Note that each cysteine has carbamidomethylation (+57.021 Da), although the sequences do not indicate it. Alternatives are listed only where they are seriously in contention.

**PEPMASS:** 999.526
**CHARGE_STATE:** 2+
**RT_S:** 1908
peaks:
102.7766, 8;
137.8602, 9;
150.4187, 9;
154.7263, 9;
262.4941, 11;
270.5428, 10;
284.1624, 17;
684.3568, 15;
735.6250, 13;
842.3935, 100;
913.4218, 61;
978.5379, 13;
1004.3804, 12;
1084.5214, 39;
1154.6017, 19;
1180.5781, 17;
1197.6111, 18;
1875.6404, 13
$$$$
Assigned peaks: 842.3935 is y8 | 913.4218 is y9 | 1084.5214 is y10 | 1197.6111 is y11 | 1180.5781 is y11-NH3 | 684.3568 is y13^2+
Proposed sequence: TTVIDTAVIK(+43.01)APAGQGCPR
Confidence: tentative, 40%
Also possible: another sequence or form [tentative, 60%]
Neutral mass: 1997.037 Da

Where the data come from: The sample material stems from Periplaneta americana. Conditions of this sample: material: brain tissue; treatment: commercial pesticide (Laxman Rekha). Proteolysis: trypsin. The fragmentation method was HCD, and the measurements were made on Q Exactive.